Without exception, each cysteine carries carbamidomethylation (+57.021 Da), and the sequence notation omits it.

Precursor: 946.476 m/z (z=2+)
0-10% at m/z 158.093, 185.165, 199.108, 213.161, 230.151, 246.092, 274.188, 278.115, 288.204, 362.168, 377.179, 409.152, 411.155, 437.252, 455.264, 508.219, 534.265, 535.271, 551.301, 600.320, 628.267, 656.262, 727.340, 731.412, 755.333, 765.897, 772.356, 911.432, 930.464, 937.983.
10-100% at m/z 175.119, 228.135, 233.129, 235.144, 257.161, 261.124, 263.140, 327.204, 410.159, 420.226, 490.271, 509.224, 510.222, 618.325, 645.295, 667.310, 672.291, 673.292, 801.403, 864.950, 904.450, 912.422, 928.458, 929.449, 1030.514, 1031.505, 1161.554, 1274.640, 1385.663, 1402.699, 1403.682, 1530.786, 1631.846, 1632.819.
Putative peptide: YPTKQIMTQFFNFAR, 90%
Formula: C89H130N22O22S; Share of listed intensity explained: 51%; Backbone bonds with an ion: 9 of 14; Neutral mass: 1890.937 Da
Ions assigned: 158.093 y1-17, 175.119 y1, 199.108 internal-PT, 230.151 internal-TK, 233.129 a2, 257.161 internal-KQ, 261.124 b2, 327.204 internal-PTK, 362.168 b3, 455.264 internal-PTKQ, 490.271 b4, 600.320 b5-18, 618.325 b5, 731.412 b6, 765.897 y12^2+, 801.403 y6, 864.950 y14^2+, 937.983 p-17^2+, 1030.514 y8, 1161.554 y9, 1274.640 y10, 1385.663 y11-17, 1402.699 y11, 1530.786 y12, 1631.846 y13

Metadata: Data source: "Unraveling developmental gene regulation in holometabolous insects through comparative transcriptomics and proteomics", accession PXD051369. The material is from Bombyx mori. The sample: material: whole animal; time: egg, freshly laid (white); stage: egg. Enzyme used for proteolysis: trypsin. The fragmentation method was HCD, and the measurements were made on Orbitrap Exploris 480.